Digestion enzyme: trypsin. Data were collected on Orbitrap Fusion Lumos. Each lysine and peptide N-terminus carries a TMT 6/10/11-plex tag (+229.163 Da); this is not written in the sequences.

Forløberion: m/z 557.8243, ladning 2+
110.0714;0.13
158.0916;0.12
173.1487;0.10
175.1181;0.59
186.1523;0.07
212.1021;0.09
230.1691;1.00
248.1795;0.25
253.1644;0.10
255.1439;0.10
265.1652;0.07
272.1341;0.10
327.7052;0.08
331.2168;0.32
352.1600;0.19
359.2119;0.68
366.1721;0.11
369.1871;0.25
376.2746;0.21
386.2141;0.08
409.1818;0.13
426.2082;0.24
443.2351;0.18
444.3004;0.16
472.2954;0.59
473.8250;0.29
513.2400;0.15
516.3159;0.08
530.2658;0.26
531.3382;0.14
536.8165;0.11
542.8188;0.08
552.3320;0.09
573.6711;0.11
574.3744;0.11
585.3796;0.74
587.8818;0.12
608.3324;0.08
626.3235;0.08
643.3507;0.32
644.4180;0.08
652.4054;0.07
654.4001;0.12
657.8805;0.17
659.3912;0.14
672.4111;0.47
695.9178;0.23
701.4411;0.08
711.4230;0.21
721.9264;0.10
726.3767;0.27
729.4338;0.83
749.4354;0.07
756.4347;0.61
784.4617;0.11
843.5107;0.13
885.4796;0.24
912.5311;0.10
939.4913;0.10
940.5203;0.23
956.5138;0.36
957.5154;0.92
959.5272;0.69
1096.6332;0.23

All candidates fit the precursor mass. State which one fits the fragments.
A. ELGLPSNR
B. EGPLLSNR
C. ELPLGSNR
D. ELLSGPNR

D = ELLSGPNR. Matched b and y ions per candidate: 6 for A, 4 for B, 6 for C and 12 for D.

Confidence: confident
Fragment ions: 158.09 [y1-17], 175.12 [y1], 212.10 [internal PN], 230.17 [tag ion], 272.13 [y2-17], 331.22 [a1], 359.21 [b1], 369.19 [y3-17], 386.21 [y3], 426.21 [y4-17], 443.24 [y4], 444.30 [a2], 472.30 [b2], 513.24 [y5-17], 530.27 [y5], 585.38 [b3], 626.32 [y6-17], 643.35 [y6], 644.42 [a4], 654.40 [b4-18], 672.41 [b4], 701.44 [a5], 711.42 [b5-18], 729.43 [b5], 756.43 [y7], 912.53 [a7], 940.52 [b7]